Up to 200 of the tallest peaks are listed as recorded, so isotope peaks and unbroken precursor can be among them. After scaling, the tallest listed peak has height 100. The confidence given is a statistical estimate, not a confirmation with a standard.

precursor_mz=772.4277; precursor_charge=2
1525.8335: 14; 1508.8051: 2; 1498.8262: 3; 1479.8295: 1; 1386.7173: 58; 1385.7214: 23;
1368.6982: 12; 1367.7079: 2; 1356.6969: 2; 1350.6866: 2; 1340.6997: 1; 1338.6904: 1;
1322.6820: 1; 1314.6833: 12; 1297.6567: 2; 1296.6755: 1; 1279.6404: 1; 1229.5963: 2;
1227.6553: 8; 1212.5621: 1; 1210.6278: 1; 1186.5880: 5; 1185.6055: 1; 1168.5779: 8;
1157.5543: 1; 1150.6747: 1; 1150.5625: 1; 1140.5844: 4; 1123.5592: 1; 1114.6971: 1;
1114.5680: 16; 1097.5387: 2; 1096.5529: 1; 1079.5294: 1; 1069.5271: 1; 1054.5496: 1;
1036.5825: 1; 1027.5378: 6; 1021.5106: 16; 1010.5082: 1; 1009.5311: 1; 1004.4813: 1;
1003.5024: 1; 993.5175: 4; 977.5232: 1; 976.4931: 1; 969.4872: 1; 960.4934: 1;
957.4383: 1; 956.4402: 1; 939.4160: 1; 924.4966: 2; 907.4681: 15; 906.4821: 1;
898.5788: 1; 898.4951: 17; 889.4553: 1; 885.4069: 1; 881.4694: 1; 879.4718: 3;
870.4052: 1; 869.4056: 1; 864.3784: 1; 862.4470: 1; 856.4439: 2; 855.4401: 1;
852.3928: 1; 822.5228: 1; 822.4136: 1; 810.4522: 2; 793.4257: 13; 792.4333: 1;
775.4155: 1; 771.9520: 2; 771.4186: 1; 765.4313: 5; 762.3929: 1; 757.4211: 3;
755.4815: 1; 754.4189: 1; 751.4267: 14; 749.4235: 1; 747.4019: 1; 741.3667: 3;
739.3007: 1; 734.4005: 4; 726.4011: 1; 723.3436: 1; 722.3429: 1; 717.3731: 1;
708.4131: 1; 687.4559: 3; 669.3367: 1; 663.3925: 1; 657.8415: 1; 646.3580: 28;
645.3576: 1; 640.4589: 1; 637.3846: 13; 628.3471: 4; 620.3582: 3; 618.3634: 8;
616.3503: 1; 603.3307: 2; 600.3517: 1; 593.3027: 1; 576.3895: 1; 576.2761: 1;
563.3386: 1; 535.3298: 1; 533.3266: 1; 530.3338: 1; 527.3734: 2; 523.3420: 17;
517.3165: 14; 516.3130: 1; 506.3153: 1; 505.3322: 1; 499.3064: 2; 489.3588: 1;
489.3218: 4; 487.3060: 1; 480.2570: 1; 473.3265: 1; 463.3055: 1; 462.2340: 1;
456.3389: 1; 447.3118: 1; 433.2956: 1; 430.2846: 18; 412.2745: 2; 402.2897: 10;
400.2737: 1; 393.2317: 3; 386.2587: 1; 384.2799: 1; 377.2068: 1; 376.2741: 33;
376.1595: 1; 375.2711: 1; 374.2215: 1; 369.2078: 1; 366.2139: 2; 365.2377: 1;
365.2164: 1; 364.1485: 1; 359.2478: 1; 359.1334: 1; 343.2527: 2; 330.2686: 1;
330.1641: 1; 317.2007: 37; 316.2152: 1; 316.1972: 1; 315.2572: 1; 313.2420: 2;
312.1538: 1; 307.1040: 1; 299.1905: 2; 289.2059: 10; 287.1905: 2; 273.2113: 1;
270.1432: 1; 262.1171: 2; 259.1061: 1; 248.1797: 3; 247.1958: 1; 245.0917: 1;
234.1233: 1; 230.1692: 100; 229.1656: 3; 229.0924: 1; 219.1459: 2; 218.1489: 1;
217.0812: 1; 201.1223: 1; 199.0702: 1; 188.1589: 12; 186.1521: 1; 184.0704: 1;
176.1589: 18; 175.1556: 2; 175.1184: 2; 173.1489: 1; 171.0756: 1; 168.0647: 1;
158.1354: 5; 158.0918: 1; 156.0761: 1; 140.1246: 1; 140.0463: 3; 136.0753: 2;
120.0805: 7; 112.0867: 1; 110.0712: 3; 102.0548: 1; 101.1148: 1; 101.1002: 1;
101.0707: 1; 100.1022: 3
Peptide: [TMT6plex]-SLSEFNNFK[TMT6plex] 0.99
Mods: a TMT 6/10/11-plex tag on the N-terminus and a TMT 6/10/11-plex tag on K9
Elemental formula: C65[13C]8H112N14[15N]2O20
Precursor error: -2.6 ppm
Intensity explained: 60%
Bond coverage: 8 of 8
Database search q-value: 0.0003
Annotated peaks: 102.0548 (imm. E); 120.0805 (imm. F); 199.0702 (int. SE-H2O); 201.1223 (int. LS); 217.0812 (int. SE); 229.0924 (int. NN); 230.1692 (whole tag); 234.1233 (int. FN-CO); 262.1171 (int. FN); 289.2059 (a1); 312.1538 (int. LSE-H2O); 317.2007 (b1); 330.1641 (int. LSE); 359.2478 (y1-NH3); 364.1485 (int. SEF); 376.1595 (int. FNN); 376.2741 (y1); 402.2897 (a2); 412.2745 (b2-H2O); 430.2846 (b2); 489.3218 (a3); 499.3064 (b3-H2O); 505.3322 (y2-H2O); 506.3153 (y2-NH3); 517.3165 (b3); 523.3420 (y2); 618.3634 (a4); 620.3582 (y3-NH3); 628.3471 (b4-H2O); 637.3846 (y3); 646.3580 (b4); 734.4005 (y4-NH3); 751.4267 (y4); 765.4313 (a5); 775.4155 (b5-H2O); 793.4257 (b5); 879.4718 (a6); 881.4694 (y5-NH3); 889.4553 (b6-H2O); 898.4951 (y5); 907.4681 (b6); 993.5175 (a7); 1003.5024 (b7-H2O); 1004.4813 (b7-NH3); 1009.5311 (y6-H2O); 1010.5082 (y6-NH3); 1021.5106 (b7); 1027.5378 (y6); 1096.5529 (y7-H2O); 1097.5387 (y7-NH3); 1114.5680 (y7); 1140.5844 (a8); 1150.5625 (b8-H2O); 1168.5779 (b8); 1210.6278 (y8-NH3); 1227.6553 (y8)

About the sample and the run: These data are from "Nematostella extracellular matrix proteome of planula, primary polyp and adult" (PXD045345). Source organism: Nematostella vectensis. Recorded for this sample: material: decellularized mesoglea (extracellular matrix). Digest: trypsin. MS instrument: Q Exactive.